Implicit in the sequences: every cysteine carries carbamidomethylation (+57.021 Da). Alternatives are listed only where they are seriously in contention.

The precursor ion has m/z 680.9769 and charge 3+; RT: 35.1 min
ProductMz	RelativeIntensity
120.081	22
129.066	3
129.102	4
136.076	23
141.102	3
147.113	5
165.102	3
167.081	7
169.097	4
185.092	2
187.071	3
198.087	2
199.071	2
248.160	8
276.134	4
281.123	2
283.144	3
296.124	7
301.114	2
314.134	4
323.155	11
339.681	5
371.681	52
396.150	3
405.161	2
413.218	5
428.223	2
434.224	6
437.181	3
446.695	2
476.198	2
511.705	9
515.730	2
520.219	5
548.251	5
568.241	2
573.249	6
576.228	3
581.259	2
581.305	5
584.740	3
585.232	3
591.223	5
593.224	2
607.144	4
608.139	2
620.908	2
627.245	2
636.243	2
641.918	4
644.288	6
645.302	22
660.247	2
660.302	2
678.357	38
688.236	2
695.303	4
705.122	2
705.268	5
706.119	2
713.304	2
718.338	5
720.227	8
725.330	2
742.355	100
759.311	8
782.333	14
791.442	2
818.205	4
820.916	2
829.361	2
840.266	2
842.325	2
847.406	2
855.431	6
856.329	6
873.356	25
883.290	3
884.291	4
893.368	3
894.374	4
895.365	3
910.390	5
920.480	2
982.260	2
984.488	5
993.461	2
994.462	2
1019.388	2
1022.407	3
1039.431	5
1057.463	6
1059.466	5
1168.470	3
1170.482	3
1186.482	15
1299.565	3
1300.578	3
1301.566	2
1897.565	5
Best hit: PAPFCADNPSELPPPM(+15.99)ER (0.98)
Modifications: oxidation on M16
Calculated mass: 2039.9081 Da
Mass error: +0.4 ppm
Matched intensity: 64%
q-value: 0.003
Protein: Segment polarity protein dishevelled homolog DVL-3 (DVL3, Q92997)
Residues: 88-105
Measured neutral mass: 2039.909 Da
Order taken from the database: P1-A2, P3-F4, P9-S10, P15-R18
Peak labels: 120.081: imm(F), 141.102: a2, 167.081: internal PS-H2O, 169.097: b2, 185.092: internal PS, 187.071: internal AD, 296.124: internal PSE-H2O, 301.114: internal ADN, 314.134: internal PSE, 323.155: y5++, 339.681: y6-CH4SO++, 371.681: y6++, 405.161: internal PFC, 413.218: b4, 428.223: y7++, 476.198: internal APFC, 548.251: y4, 568.241: internal PPPM(+15.99)E, 573.249: b5, 581.305: y5-CH4SO, 591.223: internal PFCAD, 644.288: b6, 645.302: y5, 678.357: y6-CH4SO, 705.268: internal PFCADN, 725.330: y6-NH3, 742.355: y6, 759.311: b7, 791.442: y7-CH4SO, 855.431: y7, 856.329: b8-NH3, 873.356: b8, 920.480: y8-CH4SO, 984.488: y8, 1039.431: b10-H2O, 1168.470: b11-H2O, 1186.482: b11, 1299.565: b12, 1300.578: b12 M+1

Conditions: The sample material stems from Homo sapiens. Sample conditions: strain: HEK293; material: immunoprecipitated FLAG-DVL3 gel band from cells; genotype: FLAG-DVL3 overexpression; extract: TiO2 phosphopeptide enrichment; method: nanoLC-MS/MS DDA HCD, 65 min gradient. The peptides result from digestion with trypsin. Fragmentation was done with HCD.